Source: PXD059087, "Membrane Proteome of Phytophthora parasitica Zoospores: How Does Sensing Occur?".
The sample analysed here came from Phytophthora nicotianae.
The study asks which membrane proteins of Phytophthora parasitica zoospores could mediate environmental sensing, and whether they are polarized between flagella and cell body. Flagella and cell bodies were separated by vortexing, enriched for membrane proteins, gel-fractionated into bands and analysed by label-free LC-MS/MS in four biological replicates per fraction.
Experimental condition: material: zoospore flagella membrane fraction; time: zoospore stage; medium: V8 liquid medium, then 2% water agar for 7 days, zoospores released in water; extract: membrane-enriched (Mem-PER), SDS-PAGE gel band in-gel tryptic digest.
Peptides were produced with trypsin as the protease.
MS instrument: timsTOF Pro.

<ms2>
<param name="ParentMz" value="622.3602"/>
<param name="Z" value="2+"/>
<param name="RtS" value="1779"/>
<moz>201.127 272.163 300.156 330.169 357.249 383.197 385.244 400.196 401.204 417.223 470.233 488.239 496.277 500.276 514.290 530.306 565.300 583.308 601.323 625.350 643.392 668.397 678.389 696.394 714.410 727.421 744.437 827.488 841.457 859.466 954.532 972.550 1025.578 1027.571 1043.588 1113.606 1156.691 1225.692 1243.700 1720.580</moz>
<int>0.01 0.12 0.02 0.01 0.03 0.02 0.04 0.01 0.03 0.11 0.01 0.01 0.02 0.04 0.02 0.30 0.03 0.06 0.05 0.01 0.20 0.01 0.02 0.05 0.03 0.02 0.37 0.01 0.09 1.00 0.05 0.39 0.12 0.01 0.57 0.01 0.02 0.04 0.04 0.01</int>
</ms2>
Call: SIAIDTIINQR
Confidence in the match: very strong, 99%
Competing matches: nothing close
Calculated monoisotopic mass: 1242.6932 Da
Error: +10.2 ppm
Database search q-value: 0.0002
From protein: ATP synthase subunit alpha (atp1, A0A222AK68)
Residues: 175-185
Observed mass: 1242.706 Da
Cleavage: one end was not made by the enzyme
Order not shown by the fragments: N9-R11
Ions assigned: {"y3": 417.22, "y4": 530.31, "y5": 643.39, "y6": 744.44, "y7": 859.47, "y8": 972.55, "y9": 1043.59, "y10": 1156.69, "b2": 201.13, "b3": 272.16, "b4": 385.24, "b5": 500.28, "b6": 601.32, "b7": 714.41, "b8": 827.49, "y3-NH3": 400.20, "y6-NH3": 727.42, "y7-H2O": 841.46, "y8-H2O": 954.53, "y9-H2O": 1025.58, "b6-H2O": 583.31, "b7-H2O": 696.39, "a4": 357.25, "parent": 1243.70, "int. AID": 300.16, "int. IDT": 330.17, "int. AIDT": 401.20}